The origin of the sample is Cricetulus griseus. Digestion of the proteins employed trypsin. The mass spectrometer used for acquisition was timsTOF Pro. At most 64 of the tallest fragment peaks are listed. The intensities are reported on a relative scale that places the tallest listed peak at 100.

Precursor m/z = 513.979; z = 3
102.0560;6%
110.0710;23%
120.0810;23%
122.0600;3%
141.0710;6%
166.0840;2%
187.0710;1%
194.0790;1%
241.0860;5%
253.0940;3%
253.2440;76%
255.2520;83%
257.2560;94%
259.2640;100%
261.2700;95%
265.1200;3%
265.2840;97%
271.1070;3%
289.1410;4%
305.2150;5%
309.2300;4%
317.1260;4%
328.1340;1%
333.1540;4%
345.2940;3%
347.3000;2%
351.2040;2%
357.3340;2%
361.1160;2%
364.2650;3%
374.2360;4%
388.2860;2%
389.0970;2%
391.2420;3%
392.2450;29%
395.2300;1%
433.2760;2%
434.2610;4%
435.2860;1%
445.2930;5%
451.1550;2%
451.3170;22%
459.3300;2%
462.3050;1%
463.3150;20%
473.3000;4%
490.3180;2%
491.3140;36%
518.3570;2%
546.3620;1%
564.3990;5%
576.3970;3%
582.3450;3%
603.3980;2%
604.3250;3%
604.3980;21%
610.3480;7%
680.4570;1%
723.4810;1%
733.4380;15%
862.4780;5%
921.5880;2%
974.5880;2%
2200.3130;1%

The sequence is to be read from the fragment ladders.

For precursor m/z 513.979 and charge 3+: neutral mass 1538.915 Da.

The b series goes from the N-terminus, and its starting value is a proton (1.007):
b1 392.2450: +391.2377 = S with the terminal +304.21
b2 491.3140: +99.0690 = V
b3 604.3980: +113.0840 = L/I
b4 733.4380: +129.0400 = E
b5 862.4780: +129.0400 = E
Mass difference, last b ion to MH+ minus H2O: 659.43 = an unresolved gap

Reading, N- to C-terminus: [TMTpro]-SVLEE[659.43] (unresolved stretches are given as masses). Leu and Ile weigh the same, so both are written L.

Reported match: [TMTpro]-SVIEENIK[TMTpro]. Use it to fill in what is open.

659.43: NIK[TMTpro], 659.429 by calculation
The whole peptide comes to 1538.917 Da, against 1538.915 measured.

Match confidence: high
Identified fragments: imm. E 102.0560 | whole tag 305.2150 | b1 392.2450 | y1 451.3170 | a2 463.3150 | b2-18 473.3000 | b2 491.3140 | y2 564.3990 | a3 576.3970 | b3 604.3980 | b4 733.4380 | b5 862.4780